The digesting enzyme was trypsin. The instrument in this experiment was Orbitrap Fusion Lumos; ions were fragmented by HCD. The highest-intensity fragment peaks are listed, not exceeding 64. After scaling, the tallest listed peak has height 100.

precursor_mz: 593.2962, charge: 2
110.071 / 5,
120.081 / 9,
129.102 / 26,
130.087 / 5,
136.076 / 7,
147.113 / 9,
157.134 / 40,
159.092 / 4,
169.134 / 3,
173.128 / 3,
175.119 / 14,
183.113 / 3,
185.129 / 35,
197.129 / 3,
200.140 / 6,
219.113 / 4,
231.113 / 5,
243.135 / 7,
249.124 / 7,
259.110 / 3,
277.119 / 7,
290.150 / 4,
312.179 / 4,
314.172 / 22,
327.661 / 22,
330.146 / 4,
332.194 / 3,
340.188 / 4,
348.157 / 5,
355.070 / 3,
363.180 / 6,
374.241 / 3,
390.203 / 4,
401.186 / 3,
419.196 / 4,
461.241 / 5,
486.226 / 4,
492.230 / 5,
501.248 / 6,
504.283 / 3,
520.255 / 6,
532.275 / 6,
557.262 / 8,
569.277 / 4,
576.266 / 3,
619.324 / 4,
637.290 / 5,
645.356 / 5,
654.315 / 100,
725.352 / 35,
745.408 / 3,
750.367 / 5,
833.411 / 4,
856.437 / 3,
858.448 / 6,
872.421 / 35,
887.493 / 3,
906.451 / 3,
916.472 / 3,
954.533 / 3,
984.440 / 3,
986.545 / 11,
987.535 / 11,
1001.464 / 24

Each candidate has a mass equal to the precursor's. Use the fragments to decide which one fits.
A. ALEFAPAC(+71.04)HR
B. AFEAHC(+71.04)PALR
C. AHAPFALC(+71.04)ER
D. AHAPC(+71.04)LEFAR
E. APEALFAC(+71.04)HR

A (ALEFAPAC(+71.04)HR).

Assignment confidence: 0.90
Peaks accounted for: y5 = 654.315, a2 = 157.134, y7 = 872.421, y6 = 725.352, b2 = 185.129, y8 = 1001.464, y5++ = 327.661, b3 = 314.172, y1 = 175.119, imm. F = 120.081, y4 = 557.262, internal EF-CO = 249.124, internal LE = 243.135, internal EF = 277.119, b5 = 532.275, y6++ = 363.180, b4 = 461.241, y5-NH3 = 637.290, y8-H2O++ = 492.230, imm. H = 110.071, internal EFA = 348.157, internal EFA-H2O = 330.146, y2 = 312.179, y3 = 486.226, internal LEF = 390.203, internal FA = 219.113, y8-NH3 = 984.440, a5 = 504.283, internal EF-H2O = 259.110